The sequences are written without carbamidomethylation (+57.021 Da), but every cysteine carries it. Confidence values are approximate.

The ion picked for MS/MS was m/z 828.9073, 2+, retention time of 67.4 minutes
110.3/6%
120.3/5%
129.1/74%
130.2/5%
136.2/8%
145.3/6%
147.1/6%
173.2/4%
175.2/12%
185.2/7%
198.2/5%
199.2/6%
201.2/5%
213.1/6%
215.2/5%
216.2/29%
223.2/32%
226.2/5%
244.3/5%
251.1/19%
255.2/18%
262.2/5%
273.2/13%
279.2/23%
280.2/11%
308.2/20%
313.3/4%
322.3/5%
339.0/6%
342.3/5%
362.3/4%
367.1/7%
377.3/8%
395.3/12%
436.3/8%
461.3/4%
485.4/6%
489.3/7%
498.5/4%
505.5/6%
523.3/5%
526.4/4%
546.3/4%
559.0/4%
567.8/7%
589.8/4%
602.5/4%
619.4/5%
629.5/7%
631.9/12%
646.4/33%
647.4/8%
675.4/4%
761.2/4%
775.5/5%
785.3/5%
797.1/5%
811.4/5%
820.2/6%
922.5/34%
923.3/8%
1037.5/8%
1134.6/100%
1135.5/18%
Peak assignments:
imm Y 136.2
y1 175.2
a2 223.2
b2 251.1
b3 308.2
y2 322.3
b4 395.3
y3 436.3
b5 523.3
y10++ 631.9
y5 646.4
y5 isotope 647.4
y11++ 675.4
y6 775.5
y7 922.5
y7 isotope 923.3
y8 1037.5
y9 1134.6
y9 isotope 1135.5
Proposed sequence: SYGSKPDFEPINFR (very high, 99%)
Mods: none
Molecular formula: C76H109N19O23
Calculated mass: 1655.7944 Da
Precursor mass error: +3.4 ppm
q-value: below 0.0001
Order not fixed by the main ion series: S1-Y2, P10-I11

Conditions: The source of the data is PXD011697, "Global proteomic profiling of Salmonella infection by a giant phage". The sample derives from Salmonella phage SPN3US. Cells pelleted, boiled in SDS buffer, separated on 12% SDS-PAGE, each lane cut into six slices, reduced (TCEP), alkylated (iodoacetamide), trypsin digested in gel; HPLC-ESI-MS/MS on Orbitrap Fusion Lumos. The sample: material: cells; medium: M9CA medium with glucose. Digested with trypsin. Tandem mass spectra were obtained on Orbitrap Fusion Lumos. Low-resolution MS/MS; allow 0.5 m/z on fragment masses.